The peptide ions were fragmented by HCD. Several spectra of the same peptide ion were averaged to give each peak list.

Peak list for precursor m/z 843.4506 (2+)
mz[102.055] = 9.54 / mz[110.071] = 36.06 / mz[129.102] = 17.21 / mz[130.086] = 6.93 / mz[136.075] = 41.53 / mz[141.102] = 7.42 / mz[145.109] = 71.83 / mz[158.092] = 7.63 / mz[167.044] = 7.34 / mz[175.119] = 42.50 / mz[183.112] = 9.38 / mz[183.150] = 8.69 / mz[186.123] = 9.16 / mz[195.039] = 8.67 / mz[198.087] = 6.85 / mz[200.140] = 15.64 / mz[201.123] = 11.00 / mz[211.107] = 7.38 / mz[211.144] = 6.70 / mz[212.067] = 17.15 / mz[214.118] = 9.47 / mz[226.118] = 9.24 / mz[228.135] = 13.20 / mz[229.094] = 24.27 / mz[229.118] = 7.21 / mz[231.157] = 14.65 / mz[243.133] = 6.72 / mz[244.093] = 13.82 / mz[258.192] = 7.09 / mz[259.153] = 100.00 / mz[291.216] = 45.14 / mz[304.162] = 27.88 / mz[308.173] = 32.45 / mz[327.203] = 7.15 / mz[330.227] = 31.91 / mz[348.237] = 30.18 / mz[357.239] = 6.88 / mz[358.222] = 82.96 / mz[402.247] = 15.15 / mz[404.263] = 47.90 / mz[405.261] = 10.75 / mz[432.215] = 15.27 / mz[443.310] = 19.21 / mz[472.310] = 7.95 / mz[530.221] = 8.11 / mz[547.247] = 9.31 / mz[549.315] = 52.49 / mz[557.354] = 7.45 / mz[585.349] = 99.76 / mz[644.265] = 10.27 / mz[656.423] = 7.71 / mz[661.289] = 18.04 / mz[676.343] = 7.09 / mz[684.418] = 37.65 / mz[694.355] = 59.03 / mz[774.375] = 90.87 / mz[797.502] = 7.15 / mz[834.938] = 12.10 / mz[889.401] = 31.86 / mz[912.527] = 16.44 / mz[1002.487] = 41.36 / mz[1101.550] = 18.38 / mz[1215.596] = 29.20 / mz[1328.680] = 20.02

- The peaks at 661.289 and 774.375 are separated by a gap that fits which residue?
  The match is leucine or isoleucine (L/I): gap 113.086, residue mass 113.084.

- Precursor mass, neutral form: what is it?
  Applying (m/z − 1.00728) × 2 yields 1684.887 Da.

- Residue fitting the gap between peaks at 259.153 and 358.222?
  Gap: 99.069 | Match: valine (V) | Residue mass: 99.068

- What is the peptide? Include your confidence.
  [iTRAQ4plex]-NVLNVLDINNEER [99%]

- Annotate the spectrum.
  175.119 y_1, 304.162 y_2, 547.247 y_4, 661.289 y_5, 774.375 y_6, 889.401 y_7, 1002.487 y_8, 1101.550 y_9, 1215.596 y_10, 1328.680 y_11, 259.153 b_1, 358.222 b_2, 585.349 b_4, 684.418 b_5, 797.502 b_6, 912.527 b_7, 158.092 y_1-NH3, 530.221 y_4-NH3, 644.265 y_5-NH3, 231.157 a_1, 330.227 a_2, 443.310 a_3, 557.354 a_4, 656.423 a_5, 834.938 precursor-NH3(2+), 186.123 NV-CO internal, 200.140 LN-CO internal, 201.123 LD-CO internal, 214.118 NV internal, 228.135 LN internal, 229.094 NN internal, 229.118 LD internal, 244.093 NE internal, 327.203 VLN internal, 102.055 immonium E, 145.109 tag ion

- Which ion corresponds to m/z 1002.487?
  mz=1002.487; ion=y_8; description=the last 8 residues (LDINNEER), charge 1+